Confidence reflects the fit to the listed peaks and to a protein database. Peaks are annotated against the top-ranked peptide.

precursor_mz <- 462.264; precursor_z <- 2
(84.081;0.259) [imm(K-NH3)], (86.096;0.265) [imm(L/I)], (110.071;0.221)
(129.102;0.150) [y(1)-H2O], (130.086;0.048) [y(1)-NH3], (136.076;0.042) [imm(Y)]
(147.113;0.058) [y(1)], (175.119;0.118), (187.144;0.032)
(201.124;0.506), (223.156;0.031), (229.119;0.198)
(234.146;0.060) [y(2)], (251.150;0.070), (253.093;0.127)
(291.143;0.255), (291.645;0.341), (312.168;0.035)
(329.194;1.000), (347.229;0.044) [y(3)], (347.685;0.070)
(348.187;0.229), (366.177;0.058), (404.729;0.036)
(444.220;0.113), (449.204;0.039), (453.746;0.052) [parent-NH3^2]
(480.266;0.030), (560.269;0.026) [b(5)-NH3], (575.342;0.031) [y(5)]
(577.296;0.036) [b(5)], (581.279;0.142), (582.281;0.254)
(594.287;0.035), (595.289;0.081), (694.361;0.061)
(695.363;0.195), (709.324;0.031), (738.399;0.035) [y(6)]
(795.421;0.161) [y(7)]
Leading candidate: KGYIDLSK (confidence 99%)
PTMs: none; Theoretical neutral mass: 922.5124 Da; Share of listed intensity explained: 23%; Bond coverage: 6 of 7; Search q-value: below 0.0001; Precursor neutral mass: 922.513 Da; Stretches of unproven order: I4-D5

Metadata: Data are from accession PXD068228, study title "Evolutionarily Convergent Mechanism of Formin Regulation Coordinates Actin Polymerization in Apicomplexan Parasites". Sample origin: Toxoplasma gondii ME49. Recorded for this sample: strain: ME49; extract: in-gel tryptic digest. Protein digestion was performed with trypsin. Which instrument? Orbitrap Eclipse.